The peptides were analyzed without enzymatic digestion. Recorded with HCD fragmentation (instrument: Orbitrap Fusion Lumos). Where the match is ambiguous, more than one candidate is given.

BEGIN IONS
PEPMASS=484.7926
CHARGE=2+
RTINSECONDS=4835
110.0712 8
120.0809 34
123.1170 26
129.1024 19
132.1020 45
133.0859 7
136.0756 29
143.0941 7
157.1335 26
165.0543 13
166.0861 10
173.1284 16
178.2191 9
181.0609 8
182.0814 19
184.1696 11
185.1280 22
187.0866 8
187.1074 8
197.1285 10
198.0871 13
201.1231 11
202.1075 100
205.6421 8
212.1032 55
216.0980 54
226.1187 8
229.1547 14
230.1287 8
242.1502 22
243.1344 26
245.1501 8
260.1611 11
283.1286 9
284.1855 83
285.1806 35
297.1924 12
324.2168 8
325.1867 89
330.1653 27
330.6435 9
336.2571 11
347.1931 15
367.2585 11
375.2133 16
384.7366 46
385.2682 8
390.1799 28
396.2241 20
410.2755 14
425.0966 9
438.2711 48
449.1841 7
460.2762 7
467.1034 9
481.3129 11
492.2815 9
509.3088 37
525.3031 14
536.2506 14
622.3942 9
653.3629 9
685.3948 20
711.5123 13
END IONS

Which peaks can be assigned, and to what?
{"y1+": 132.1020, "a2+": 157.1335, "b2+": 185.1280, "y2-H2O+": 242.1502, "y2-NH3+": 243.1344, "y2+": 260.1611, "y3-NH3+": 330.1653, "y3+": 347.1931, "b4+": 396.2241, "y4+": 460.2762, "a5+": 481.3129, "b5-NH3+": 492.2815, "b5+": 509.3088, "b6+": 622.3942}

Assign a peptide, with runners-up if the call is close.
LAPNIISQL
Probability correct: 98%
Competing matches: none